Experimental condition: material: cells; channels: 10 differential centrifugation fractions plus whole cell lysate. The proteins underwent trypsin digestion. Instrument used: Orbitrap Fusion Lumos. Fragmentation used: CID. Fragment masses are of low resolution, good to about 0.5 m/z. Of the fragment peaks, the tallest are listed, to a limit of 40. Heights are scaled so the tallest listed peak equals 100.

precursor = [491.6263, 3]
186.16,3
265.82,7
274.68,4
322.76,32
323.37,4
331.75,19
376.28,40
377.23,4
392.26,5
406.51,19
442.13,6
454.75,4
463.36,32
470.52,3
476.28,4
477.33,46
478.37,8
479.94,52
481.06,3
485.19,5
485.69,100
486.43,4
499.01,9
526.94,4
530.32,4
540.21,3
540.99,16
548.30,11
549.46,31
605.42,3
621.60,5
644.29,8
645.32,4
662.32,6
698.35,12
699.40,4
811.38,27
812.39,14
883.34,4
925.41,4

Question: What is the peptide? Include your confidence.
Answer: LRLEDAINATK[TMT6plex]
Confidence: firm

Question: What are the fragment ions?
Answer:
y3 2+ 274.68
y4 2+ 331.75
y1 376.28
y1 isotope 377.23
b7 2+ 406.51
b8 2+ 463.36
y2 477.33
y2 isotope 478.37
p-H2O 3+ 485.69
b9 2+ 499.01
y3-H2O 530.32
b10-H2O 2+ 540.21
b10-NH3 2+ 540.99
y3 548.30
b10 2+ 549.46
y4-H2O 644.29
y4 662.32
b6 698.35
b6 isotope 699.40
b7 811.38
b7 isotope 812.39
b8 925.41

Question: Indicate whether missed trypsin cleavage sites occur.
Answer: 1, on the C-terminal side of R2.

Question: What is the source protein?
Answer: Chaperonin GroEL (groEL, B1X3Z7), residues 392 to 402; the same sequence is also encoded elsewhere (other genes: 1).

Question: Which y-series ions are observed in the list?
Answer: y1, y2, y3 and y4.